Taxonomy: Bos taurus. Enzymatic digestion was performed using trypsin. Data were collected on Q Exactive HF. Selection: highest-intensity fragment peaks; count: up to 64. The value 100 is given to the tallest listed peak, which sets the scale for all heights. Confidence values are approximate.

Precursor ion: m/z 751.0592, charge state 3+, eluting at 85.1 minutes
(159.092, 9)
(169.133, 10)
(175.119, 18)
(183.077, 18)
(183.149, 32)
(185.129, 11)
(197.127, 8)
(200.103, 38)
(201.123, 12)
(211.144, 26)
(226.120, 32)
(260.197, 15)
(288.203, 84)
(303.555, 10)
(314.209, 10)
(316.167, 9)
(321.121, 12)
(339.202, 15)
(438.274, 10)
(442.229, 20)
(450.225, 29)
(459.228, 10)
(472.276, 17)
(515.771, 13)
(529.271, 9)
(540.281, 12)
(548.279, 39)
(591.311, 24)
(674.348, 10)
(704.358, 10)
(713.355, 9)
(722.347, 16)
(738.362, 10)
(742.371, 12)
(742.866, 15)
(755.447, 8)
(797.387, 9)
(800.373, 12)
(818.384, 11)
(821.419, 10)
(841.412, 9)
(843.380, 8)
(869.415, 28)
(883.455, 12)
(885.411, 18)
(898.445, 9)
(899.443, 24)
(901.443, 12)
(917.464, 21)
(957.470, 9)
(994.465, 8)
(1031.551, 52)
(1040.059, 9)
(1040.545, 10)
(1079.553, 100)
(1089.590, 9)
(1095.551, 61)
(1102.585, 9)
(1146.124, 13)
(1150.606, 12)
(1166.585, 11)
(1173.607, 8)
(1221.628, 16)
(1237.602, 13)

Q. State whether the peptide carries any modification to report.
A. Yes, the peptide has oxidation on M3.

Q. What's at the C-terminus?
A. Arginine, i.e. R.

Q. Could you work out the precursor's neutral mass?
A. Multiplying (m/z − 1.00728) by 3 gives a neutral mass of 2250.156 Da.

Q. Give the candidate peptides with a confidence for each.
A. {"AQM(+15.99)ALWTVLAAPLFMSTDLR": "99%"}

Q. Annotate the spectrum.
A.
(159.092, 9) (Imm-W)
(169.133, 10) (unassigned)
(175.119, 18) (y1)
(183.077, 18) (b2-NH3)
(183.149, 32) (unassigned)
(185.129, 11) (unassigned)
(197.127, 8) (unassigned)
(200.103, 38) (b2)
(201.123, 12) (unassigned)
(211.144, 26) (unassigned)
(226.120, 32) (unassigned)
(260.197, 15) (unassigned)
(288.203, 84) (y2)
(303.555, 10) (unassigned)
(314.209, 10) (int. TVL)
(316.167, 9) (unassigned)
(321.121, 12) (unassigned)
(339.202, 15) (unassigned)
(438.274, 10) (unassigned)
(442.229, 20) (unassigned)
(450.225, 29) (unassigned)
(459.228, 10) (unassigned)
(472.276, 17) (unassigned)
(515.771, 13) (unassigned)
(529.271, 9) (unassigned)
(540.281, 12) (y9^2+)
(548.279, 39) (unassigned)
(591.311, 24) (y5)
(674.348, 10) (unassigned)
(704.358, 10) (unassigned)
(713.355, 9) (unassigned)
(722.347, 16) (y6)
(738.362, 10) (unassigned)
(742.371, 12) (unassigned)
(742.866, 15) (unassigned)
(755.447, 8) (unassigned)
(797.387, 9) (unassigned)
(800.373, 12) (b7-H2O)
(818.384, 11) (b7)
(821.419, 10) (unassigned)
(841.412, 9) (unassigned)
(843.380, 8) (unassigned)
(869.415, 28) (y7)
(883.455, 12) (unassigned)
(885.411, 18) (unassigned)
(898.445, 9) (unassigned)
(899.443, 24) (b8-H2O)
(901.443, 12) (unassigned)
(917.464, 21) (b8)
(957.470, 9) (unassigned)
(994.465, 8) (unassigned)
(1031.551, 52) (unassigned)
(1040.059, 9) (unassigned)
(1040.545, 10) (unassigned)
(1079.553, 100) (y9)
(1089.590, 9) (unassigned)
(1095.551, 61) (unassigned)
(1102.585, 9) (unassigned)
(1146.124, 13) (unassigned)
(1150.606, 12) (unassigned)
(1166.585, 11) (unassigned)
(1173.607, 8) (unassigned)
(1221.628, 16) (y11)
(1237.602, 13) (unassigned)

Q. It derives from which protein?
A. Alpha-N-acetylgalactosaminidase (NAGA, Q58DH9), residues 268 to 287.

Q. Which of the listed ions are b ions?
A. b2, b7 and b8.

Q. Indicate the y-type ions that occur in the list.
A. y1, y2, y5, y6, y7, y9 and y11.

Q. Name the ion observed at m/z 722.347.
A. The peak at m/z 722.347 is assigned to y6, which represents the last 6 residues (MSTDLR), charge 1+.